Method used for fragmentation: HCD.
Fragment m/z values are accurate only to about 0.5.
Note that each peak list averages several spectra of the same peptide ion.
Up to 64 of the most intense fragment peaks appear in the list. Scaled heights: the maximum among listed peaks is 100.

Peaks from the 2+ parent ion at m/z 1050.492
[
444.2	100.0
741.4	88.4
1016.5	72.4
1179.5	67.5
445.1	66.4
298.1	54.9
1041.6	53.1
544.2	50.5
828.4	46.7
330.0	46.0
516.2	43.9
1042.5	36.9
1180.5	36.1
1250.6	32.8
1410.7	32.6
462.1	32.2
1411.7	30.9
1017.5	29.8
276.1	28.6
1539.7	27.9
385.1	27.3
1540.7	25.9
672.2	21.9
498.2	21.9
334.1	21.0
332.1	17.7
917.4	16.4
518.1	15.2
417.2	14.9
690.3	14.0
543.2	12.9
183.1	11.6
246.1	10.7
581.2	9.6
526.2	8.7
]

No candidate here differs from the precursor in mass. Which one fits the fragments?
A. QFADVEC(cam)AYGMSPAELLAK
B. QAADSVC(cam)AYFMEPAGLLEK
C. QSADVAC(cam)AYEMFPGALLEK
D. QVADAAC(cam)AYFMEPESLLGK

A fits best. Matched ions (b and y): 11 for A, 1 for B, 1 for C and 0 for D.

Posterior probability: 99%
Ion assignments: b2 = 276.1; b3-NH3 = 330.0; y4 = 444.2; b4 = 462.1; b5-H2O = 543.2; b5-NH3 = 544.2; y11-H2O++ = 581.2; b6-H2O = 672.2; b6 = 690.3; y7 = 741.4; y8 = 828.4; y10 = 1016.5; y10 iso1 = 1017.5; precursor-H2O++ = 1041.6; y11 = 1179.5; y11 iso1 = 1180.5; y12 = 1250.6; y13 = 1410.7; y13 iso1 = 1411.7; y14 = 1539.7; y14 iso1 = 1540.7